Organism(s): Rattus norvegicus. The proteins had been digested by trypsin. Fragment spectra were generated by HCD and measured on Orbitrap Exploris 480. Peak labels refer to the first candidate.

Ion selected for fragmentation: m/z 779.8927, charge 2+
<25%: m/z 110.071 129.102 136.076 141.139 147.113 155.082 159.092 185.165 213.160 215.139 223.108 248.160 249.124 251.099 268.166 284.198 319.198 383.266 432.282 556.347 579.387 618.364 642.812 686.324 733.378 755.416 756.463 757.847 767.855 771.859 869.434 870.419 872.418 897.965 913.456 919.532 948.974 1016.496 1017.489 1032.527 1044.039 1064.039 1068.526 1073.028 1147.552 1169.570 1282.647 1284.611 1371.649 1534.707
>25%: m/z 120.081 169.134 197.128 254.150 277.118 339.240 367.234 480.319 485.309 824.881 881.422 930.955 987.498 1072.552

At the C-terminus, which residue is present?
Lysine (K).

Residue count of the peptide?
Residue count: 13.

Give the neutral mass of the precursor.
From (m/z − 1.00728) × 2 we get 1557.771 Da.

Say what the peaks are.
120.081: imm(F), 129.102: y1-H2O, 136.076: imm(Y), 147.113: y1, 249.124: a2, 277.118: b2, 485.309: y4, 556.347: y5, 756.463: y7, 919.532: y8, 1068.526: y9, 1169.570: y10, 1282.647: y11

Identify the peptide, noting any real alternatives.
FELTC[Methylthio]YSLAPQIK
Match confidence: high, 99%